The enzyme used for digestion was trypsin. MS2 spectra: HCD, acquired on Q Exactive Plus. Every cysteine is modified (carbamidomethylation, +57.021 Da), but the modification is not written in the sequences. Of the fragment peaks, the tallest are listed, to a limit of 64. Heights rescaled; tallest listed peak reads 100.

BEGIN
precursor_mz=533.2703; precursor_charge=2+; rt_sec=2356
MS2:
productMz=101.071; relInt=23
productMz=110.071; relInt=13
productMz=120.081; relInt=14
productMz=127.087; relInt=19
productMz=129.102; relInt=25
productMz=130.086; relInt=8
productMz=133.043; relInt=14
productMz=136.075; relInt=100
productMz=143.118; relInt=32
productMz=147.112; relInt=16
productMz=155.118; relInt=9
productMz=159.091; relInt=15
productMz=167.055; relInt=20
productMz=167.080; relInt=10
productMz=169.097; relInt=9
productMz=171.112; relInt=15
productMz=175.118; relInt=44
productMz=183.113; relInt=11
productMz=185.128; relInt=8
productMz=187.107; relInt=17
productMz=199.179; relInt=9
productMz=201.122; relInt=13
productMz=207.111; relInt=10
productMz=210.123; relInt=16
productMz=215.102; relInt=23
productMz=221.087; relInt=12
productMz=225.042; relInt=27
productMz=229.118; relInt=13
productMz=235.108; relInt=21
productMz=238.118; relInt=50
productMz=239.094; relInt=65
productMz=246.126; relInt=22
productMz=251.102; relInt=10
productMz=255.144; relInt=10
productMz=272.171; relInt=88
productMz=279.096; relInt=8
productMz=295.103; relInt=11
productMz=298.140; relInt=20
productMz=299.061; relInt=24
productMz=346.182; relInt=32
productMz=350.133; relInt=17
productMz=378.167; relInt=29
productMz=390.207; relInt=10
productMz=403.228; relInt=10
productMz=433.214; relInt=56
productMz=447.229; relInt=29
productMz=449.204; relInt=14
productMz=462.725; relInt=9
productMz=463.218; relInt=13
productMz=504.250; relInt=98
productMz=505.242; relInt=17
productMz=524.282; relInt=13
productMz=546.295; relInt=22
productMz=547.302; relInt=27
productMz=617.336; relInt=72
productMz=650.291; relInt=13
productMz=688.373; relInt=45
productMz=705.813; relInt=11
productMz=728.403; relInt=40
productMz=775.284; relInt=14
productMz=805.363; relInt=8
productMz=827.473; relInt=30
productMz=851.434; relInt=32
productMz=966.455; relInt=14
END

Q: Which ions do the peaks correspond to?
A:
y1+ +R	175.118
y4+ +GGG	346.182
y5+ +S	433.214
y6+ +A	504.250
y7+ +L	617.336
y8+ +A	688.373
y9+ +Y	851.434
y10+ +D	966.455
b2+ +VD	215.102
b3+ +Y	378.167
b4+ +A	449.204
a2+	187.107
internal DYA	350.133
internal DYAL	463.218
Y immonium	136.075

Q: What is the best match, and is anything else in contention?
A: VDYALASGGGR (0.99)

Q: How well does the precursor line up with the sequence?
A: By calculation the m/z is 533.2698, which means an error of +0.9 ppm.

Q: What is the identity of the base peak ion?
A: What appears at m/z 136.075 is Y immonium, namely the immonium ion of tyrosine.